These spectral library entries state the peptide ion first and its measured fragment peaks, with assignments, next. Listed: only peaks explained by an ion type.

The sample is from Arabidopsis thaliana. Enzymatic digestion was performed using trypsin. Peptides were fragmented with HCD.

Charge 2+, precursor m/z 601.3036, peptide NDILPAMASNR
129.112 | 36 "imm(R)" / 175.118 | 81 "y1" / 202.083 | 60 "a2" / 230.077 | 464 "b2" / 315.166 | 50 "a3" /
325.150 | 32 "b3-H2O" / 343.161 | 353 "b3" / 373.684 | 49 "y7++" / 578.271 | 52 "y5" / 649.307 | 71 "y6" /
729.336 | 66 "y7-NH3" / 746.362 | 999 "y7" / 859.445 | 274 "y8" / 972.535 | 37 "y9"
Estimated confidence: 99%

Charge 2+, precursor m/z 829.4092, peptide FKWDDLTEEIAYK
136.076 | 839 "imm(Y)" / 147.113 | 577 "y1" / 159.092 | 623 "imm(W)" / 276.170 | 963 "b2" / 310.180 | 715 "y2" /
381.213 | 669 "y3" / 462.246 | 365 "b3" / 966.522 | 480 "y8" / 1081.536 | 438 "y9" / 1196.557 | 844 "y10" /
1382.643 | 999 "y11"
Estimated confidence: 99%